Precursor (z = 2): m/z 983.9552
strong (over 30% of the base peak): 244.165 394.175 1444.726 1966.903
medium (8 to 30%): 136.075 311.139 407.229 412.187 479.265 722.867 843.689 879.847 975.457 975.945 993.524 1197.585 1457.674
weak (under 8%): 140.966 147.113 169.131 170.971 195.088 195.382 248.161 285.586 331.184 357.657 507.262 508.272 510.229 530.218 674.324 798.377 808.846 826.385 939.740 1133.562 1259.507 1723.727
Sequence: N[Deamidated]SIGHGYEDEGVTVTYPK (probable, 85%)
Modified residues: deamidation on N1
Formula: C86H127N21O32
Calculated mass: 1965.8956 Da
Species: Flavobacterium johnsoniae
Interpreted peaks: 147.113 y1, 244.165 y2, 407.229 y3, 508.272 y4, 993.524 y9, 1457.674 y13, 826.385 y15++, 510.229 b5, 1259.507 b12, 1723.727 b16, 1966.903 precursor, 136.075 immonium Y

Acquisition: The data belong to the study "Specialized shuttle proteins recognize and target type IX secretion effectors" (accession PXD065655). Derived from Flavobacterium johnsoniae. Sample details: strain: CJ1827 (streptomycin-resistant derivative of ATCC 17061); material: cell lysate; medium: Casitone Yeast Extract (CYE); extract: anti-GFP co-immunoprecipitation after DSSO cross-linking. enzyme=trypsin. Instrument | Q Exactive Plus. These are deconvoluted peaks, so an ion of higher charge, the precursor included, can appear at its 1+ m/z.